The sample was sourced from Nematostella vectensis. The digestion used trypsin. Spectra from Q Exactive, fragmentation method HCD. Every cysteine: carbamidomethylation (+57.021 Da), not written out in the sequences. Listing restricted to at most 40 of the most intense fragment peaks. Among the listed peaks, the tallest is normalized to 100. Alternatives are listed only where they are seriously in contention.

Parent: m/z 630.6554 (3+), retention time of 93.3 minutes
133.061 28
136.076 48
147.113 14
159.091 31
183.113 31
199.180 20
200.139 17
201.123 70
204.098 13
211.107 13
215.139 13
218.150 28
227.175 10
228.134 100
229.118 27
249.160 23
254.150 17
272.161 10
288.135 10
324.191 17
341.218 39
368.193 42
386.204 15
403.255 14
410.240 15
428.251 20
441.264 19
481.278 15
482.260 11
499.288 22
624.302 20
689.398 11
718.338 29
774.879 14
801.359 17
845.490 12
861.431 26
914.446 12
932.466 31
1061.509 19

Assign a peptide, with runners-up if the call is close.
* EVLLSTWEAGLDDKDAK, 99%

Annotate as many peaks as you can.
ion	m/z
y1	147.113
imm W	159.091
y2-H2O	200.139
a2	201.123
b2-H2O	211.107
y2	218.150
b2	229.118
b3-H2O	324.191
y11^2	624.302
y13^2	718.338
y14^2	774.879
y8	861.431
y9	932.466
y10	1061.509

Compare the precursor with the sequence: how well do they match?
+1.3 ppm, based on a calculated m/z of 630.6546.

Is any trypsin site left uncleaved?
Uncut after K14; total 1.

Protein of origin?
Uncharacterized protein (NEMVEDRAFT_v1g225518, A7TD61), residues 44 to 60.

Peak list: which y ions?
y1, y2, y8, y9, y10, y11, y13 and y14.